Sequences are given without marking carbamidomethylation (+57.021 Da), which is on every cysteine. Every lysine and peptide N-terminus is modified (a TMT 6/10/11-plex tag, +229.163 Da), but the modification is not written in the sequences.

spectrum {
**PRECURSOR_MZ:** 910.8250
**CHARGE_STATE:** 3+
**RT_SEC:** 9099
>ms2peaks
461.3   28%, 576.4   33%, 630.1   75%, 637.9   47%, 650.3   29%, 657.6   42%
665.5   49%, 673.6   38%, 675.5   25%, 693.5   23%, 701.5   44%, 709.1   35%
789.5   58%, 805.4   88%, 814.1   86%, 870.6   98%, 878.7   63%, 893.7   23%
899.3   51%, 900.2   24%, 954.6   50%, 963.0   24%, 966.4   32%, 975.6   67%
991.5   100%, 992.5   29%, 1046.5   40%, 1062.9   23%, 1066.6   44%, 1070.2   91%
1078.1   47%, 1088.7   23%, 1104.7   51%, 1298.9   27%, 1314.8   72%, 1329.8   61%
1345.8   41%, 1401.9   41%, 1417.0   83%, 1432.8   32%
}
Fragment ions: 461.3 y4; 576.4 y5; 650.3 y12++; 657.6 b4; 675.5 y6; 693.5 y13++; 789.5 y7; 878.7 b14++; 963.0 b16-H2O++ or b16-NH3++; 975.6 y9; 1078.1 b18++; 1088.7 y10; 1298.9 y12; 1345.8 b10; 1432.8 b11
Assignment: LNVTSTW[Oxidation]NLASPLLSVNVDGTQR, outside chance; or LNVTSTWNLASP[Oxidation]LLSVNVDGTQR, outside chance
The fragments leave the site open.
Precursor neutral mass: 2729.453 Da

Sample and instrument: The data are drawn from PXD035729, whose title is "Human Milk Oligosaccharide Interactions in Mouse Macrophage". Origin (species): Mus musculus. The sample: strain: RAW 264.7; material: macrophage cells; extract: streptavidin enrichment of probe-crosslinked proteins. The digest was prepared with trypsin. Acquired with CID fragmentation. MS2 resolution: low (0.5 m/z tolerance).